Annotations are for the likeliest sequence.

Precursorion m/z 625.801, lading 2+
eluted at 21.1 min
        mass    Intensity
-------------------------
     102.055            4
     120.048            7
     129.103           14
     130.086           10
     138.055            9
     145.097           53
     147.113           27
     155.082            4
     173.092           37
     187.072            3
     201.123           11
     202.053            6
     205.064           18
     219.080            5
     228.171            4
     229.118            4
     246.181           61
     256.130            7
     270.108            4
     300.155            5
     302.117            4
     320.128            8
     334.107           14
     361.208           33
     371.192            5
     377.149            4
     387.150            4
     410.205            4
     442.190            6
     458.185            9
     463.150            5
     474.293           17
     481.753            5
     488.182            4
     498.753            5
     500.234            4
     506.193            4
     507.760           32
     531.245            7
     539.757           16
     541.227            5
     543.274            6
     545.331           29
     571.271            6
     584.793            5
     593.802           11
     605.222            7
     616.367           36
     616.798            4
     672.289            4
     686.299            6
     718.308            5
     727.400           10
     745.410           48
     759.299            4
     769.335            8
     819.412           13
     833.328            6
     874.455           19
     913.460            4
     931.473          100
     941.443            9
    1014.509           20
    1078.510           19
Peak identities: y9 = 931.473 | y2 = 246.181 | a2 = 145.097 | y7 = 745.410 | b2 = 173.092 | y6 = 616.367 | y3 = 361.208 | y10-CH4SO^2 = 507.760 | y5 = 545.331 | y1 = 147.113 | y10-CH4SO = 1014.509 | y8 = 874.455 | y10 = 1078.510 | int. M(ox)G = 205.064 | y4 = 474.293 | y10^2 = 539.757 | y1-H2O = 129.103 | int. M(ox)GE = 334.107 | int. ID-CO = 201.123 | parent-CH4SO^2 = 593.802 | y1-NH3 = 130.086 | y7-H2O = 727.400 | b3 = 320.128 | b3-CH4SO = 256.130 | y10-NH3^2 = 531.245 | b5-CH4SO = 442.190 | int. AID = 300.155 | int. AM(ox) = 219.080 | int. AAID = 371.192 | int. M(ox)GEE = 463.150 | b5 = 506.193 | parent-H2O^2 = 616.798 | int. GEEA = 387.150 | y2-H2O = 228.171 | b2-H2O = 155.082 | b5-H2O = 488.182 | b8-H2O = 759.299 | int. ID = 229.118 | b4 = 377.149 | y9-H2O = 913.460 | b3-H2O = 302.117 | Imm-E = 102.055 | int. GE = 187.072
Call: TAM(ox)GEEAAIDVK
Confidence: confident, 99%
Mods: oxidation on M3 | Cleavages seen: 10 of 11 | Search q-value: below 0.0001 | Protein match: Eukaryotic translation initiation factor 5A (SMACR_01714, A0A8S9A1U8) | Residues: 146-157 | Order not fixed by the main ion series: T1-A2

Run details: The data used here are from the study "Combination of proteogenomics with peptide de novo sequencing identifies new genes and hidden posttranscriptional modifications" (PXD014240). The origin of the sample is Sordaria macrospora. Recorded for this sample: strain: R19027 (wild type); genotype: wild type; genome: PRJNA391581; material: mycelium; time: 7 days; medium: BMM liquid medium; method: trypsin digestion, pH 8. The protease here was trypsin.